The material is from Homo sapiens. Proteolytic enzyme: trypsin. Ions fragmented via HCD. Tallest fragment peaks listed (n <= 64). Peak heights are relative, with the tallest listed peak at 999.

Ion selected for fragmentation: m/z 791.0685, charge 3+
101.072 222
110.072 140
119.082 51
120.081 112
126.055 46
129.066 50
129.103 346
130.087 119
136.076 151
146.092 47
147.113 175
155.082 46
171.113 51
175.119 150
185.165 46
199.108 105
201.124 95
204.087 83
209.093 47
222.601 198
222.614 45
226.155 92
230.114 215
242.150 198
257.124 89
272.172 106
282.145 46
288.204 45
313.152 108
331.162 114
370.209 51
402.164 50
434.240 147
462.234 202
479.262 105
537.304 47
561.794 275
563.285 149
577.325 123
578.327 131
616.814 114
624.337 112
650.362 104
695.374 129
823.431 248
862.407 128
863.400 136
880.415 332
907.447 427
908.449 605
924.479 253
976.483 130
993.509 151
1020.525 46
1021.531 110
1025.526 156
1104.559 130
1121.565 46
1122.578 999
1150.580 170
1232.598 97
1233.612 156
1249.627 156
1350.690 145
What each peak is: 147.113 y1 +K; 537.304 y5; 624.337 y6 +S; 695.374 y7 +A; 823.431 y9 +GA; 924.479 y10 +T; 1025.526 y11 +T; 1122.578 y12 +P; 561.794 y12^2+; 479.262 b5; 880.415 b9; 993.509 b10 +L; 1121.565 b11 +Q; 1249.627 b12 +Q; 129.103 y1-H2O; 130.087 y1-NH3; 907.447 y10-NH3; 1104.559 y12-H2O; 1233.612 y13-NH3; 616.814 y13-H2O^2+; 209.093 b2-NH3; 462.234 b5-NH3; 563.285 b6-NH3; 862.407 b9-H2O; 863.400 b9-NH3; 976.483 b10-NH3; 1232.598 b12-NH3; 101.072 a1; 129.066 int GA; 155.082 int PG; 171.113 int PT-CO; 199.108 int PT; 201.124 int VT; 230.114 int TGA; 242.150 int QL; 257.124 int QQ; 331.162 int TTGA; 370.209 int QLQ; 402.164 int TN[Deamidated]GQ; 136.076 imm. Y
Top candidate: QPGPVTN[Deamidated]GQLQQPTTGAASGGYIK 90% / QPGPVTNGQ[Deamidated]LQQPTTGAASGGYIK 10%
The peaks do not settle the modification site.
Modifications: deamidation on N7
Calculated mass: 2370.1816 Da
Intensity explained: 70%
Source protein: Synaptosomal-associated protein 23 (SNAP23, O00161)
Order not shown by the fragments: Q1-V5, T6-Q9, G16-A17, G20-I23